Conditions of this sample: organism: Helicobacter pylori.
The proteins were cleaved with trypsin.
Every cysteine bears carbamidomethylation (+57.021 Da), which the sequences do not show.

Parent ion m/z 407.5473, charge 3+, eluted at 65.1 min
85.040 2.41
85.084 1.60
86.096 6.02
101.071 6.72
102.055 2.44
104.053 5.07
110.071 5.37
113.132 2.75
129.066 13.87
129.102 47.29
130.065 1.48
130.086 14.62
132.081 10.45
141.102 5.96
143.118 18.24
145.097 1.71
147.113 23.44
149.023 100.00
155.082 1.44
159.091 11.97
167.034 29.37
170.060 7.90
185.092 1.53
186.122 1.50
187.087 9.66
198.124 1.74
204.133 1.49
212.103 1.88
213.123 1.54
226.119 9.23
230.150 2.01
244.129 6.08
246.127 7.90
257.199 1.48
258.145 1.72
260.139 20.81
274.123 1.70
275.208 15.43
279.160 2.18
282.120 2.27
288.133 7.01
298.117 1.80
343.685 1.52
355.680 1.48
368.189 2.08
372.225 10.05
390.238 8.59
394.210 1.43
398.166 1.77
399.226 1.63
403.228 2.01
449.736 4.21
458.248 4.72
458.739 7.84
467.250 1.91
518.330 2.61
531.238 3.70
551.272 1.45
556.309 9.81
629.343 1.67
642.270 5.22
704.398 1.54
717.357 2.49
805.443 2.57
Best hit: TWQTADKN(deam)KK
Estimated confidence: 98%
Elemental formula: C53H85N15O18; Monoisotopic mass: 1219.6197 Da; Cleavages seen: 7 of 9; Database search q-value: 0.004; Species: Helicobacter pylori; Observed mass: 1219.620 Da
Interpreted peaks:
101.071 imm Q
129.102 y1-H2O
130.086 y1-NH3
147.113 y1
159.091 imm W
257.199 y2-H2O
260.139 a2
275.208 y2
288.133 b2
372.225 y3-H2O
390.238 y3
403.228 y7²⁺
458.248 y8-H2O²⁺
458.739 y8-NH3²⁺
467.250 y8²⁺
518.330 y4
704.398 y6
805.443 y7